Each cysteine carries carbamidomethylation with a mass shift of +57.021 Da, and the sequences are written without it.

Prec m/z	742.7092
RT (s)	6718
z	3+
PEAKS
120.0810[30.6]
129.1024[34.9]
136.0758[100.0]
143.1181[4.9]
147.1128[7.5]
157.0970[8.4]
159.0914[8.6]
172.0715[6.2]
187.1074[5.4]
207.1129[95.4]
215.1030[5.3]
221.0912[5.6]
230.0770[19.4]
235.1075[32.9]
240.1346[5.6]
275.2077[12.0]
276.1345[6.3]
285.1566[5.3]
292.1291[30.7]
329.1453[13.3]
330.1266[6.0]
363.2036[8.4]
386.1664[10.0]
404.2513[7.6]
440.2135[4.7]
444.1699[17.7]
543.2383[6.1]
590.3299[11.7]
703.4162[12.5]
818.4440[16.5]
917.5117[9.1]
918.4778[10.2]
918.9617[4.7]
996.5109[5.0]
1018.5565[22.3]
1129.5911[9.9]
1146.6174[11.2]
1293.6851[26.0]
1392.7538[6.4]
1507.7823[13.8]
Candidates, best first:
  AYGVNDVDVFQTVDLWEKK, 0.99
Modifications: none
Formula: C102H152N24O32
Calculated mass: 2225.1004 Da
Mass error: +2.4 ppm
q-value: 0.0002
Source protein: Calponin-homology (CH) domain-containing protein (GEV33_013772, A0A8J6L2B6)
Location: 88-106
Taxon: Tenebrio molitor
Observed mass: 2225.106 Da
Ions assigned: 120.08 imm F | 129.10 y1-H2O | 136.08 imm Y | 147.11 y1 | 157.10 GV internal | 159.09 imm W | 187.11 DV-CO internal | 207.11 a2 | 215.10 DV internal | 221.09 YG internal | 230.08 ND internal | 235.11 b2 | 275.21 y2 | 276.13 FQ internal | 292.13 b3 | 329.15 VND internal | 386.17 GVND internal | 404.25 y3 | 444.17 NDVD internal | 590.33 y4 | 703.42 y5 | 818.44 y6 | 917.51 y7 | 996.51 y17(2+) | 1018.56 y8 | 1129.59 y9-NH3 | 1146.62 y9 | 1293.69 y10 | 1392.75 y11 | 1507.78 y12

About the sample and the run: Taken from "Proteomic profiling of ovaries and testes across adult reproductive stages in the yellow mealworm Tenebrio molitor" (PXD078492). This sample is of Tenebrio molitor origin. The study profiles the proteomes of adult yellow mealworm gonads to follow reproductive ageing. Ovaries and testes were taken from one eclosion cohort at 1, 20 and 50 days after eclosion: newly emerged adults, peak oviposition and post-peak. Experimental condition: material: ovary; time: 1 days post-eclosion. The proteins were cleaved with trypsin. Instrument: Q Exactive HF, HCD.